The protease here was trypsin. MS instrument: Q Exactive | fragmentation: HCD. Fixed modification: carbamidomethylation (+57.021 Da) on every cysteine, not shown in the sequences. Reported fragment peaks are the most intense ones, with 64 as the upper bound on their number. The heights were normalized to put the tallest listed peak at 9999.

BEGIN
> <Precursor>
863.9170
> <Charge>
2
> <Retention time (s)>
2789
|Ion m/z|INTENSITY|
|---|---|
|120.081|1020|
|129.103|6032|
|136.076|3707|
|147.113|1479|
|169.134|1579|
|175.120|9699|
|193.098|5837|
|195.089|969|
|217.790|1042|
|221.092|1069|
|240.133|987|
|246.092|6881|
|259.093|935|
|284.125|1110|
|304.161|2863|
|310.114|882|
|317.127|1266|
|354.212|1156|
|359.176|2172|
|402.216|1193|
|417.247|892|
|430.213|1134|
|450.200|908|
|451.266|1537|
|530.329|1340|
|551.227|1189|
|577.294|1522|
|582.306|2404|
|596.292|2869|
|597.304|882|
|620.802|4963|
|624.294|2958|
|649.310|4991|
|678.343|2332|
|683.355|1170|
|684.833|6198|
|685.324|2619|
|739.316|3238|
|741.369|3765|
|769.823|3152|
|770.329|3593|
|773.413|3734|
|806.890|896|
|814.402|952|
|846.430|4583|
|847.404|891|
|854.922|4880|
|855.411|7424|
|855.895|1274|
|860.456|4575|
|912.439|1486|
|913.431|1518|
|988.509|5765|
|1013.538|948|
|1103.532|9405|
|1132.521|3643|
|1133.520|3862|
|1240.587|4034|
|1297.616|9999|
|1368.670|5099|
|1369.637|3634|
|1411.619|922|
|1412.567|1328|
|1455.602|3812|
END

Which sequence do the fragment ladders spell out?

Precursor m/z = 863.9170, charge = 2+, neutral mass = 1725.819 Da.

The y series goes from the C-terminus, and its starting value is water plus a proton (19.018):
y1 175.120: +156.102 = R
y2 304.161: +129.041 = E
y3 417.247: +113.086 = L/I
y4 530.329: +113.082 = L/I
y? 773.413: +243.084 = possibly D + Q, or E + N, or G + W (order not shown)
y? 860.456: +87.043 = S
y? 988.509: +128.053 = Q
y? 1103.532: +115.023 = D
y? 1240.587: +137.055 = H
y? 1297.616: +57.029 = G
y? 1368.670: +71.054 = A
Last y -> MH+ (whole peptide): 358.16 = a gap, not read here

Here is the b series, read from the N-terminus and starting from a proton (1.007):
b? 246.092: +245.085 = possibly M + N (order not shown)
b? 359.176: +113.084 = L/I
b? 430.213: +71.037 = A
b? 624.294: +194.081 = possibly G + H (order not shown)
b? 739.316: +115.022 = D

From these steps alone: [gap 245.085]LAGHDQS[gap 243.084]LLER. Any L could be I.

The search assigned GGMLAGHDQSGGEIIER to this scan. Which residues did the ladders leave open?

Gap 245.085 -> GGM (245.083)
Gap 243.084 -> GGE (243.086)
The peptide's calculated mass is 1725.810 Da.

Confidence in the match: almost certain, 99%
What each peak is:
m/z 175.120: y1+
m/z 304.161: y2+
m/z 417.247: y3+
m/z 530.329: y4+
m/z 773.413: y7+
m/z 860.456: y8+
m/z 988.509: y9+
m/z 1103.532: y10+
m/z 1240.587: y11+
m/z 620.802: y11++
m/z 1297.616: y12+
m/z 649.310: y12++
m/z 1368.670: y13+
m/z 684.833: y13++
m/z 741.369: y14++
m/z 806.890: y15++
m/z 246.092: b3+
m/z 359.176: b4+
m/z 430.213: b5+
m/z 624.294: b7+
m/z 739.316: b8+
m/z 402.216: a5+
m/z 854.922: precursor-H2O++
m/z 855.411: precursor-NH3++
m/z 195.089: GH internal
m/z 310.114: GHD internal